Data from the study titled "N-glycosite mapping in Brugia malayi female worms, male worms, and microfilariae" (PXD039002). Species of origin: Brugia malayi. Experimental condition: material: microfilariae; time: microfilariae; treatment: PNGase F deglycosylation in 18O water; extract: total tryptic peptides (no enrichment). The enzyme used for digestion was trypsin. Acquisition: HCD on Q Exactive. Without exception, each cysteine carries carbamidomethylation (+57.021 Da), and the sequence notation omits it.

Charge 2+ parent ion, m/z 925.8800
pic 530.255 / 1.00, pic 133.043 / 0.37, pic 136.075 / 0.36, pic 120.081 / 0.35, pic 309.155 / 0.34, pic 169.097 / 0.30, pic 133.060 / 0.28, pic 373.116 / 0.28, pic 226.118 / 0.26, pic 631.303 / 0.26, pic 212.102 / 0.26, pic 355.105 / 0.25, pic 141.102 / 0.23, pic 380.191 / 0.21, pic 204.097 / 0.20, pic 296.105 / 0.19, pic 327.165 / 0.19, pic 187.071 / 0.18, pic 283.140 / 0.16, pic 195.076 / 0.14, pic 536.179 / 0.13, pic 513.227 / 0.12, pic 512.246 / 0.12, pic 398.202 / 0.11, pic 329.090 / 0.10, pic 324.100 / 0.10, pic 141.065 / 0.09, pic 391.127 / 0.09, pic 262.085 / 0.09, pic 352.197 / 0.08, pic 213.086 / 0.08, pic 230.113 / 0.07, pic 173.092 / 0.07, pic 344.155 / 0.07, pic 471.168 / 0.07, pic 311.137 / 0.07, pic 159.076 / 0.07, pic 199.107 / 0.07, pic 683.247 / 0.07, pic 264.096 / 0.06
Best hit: ETCYFFDDAATPAGTAN (fairly confident, 90%)
Chemical formula: C80H111N19O30S
Mass error: -0.6 ppm
Bond coverage: 5 of 16
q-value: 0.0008
Measured neutral mass: 1849.745 Da
Specificity: one end was not made by the enzyme
Order not fixed by the main ion series: E1-C3, Y4-A10, P12-T15
Annotation: 133.060 y1, 204.097 y2, 530.255 y6, 631.303 y7, 391.127 b3, 187.071 y2-NH3, 344.155 y4-H2O, 512.246 y6-H2O, 513.227 y6-NH3, 213.086 b2-H2O, 373.116 b3-H2O, 536.179 b4-H2O, 683.247 b5-H2O, 141.065 int GT-H2O, 141.102 int PA-CO, 159.076 int GT, 169.097 int PA, 173.092 int AT, 199.107 int TP, 212.102 int AGT-H2O, 226.118 int PAG, 230.113 int AGT, 262.085 int TC, 296.105 int CY-CO, 311.137 int YF, 324.100 int CY, 327.165 int TPAG, 398.202 int PAGTA, 471.168 int CYF, 120.081 immonium F, 133.043 immonium C(cam), 136.075 immonium Y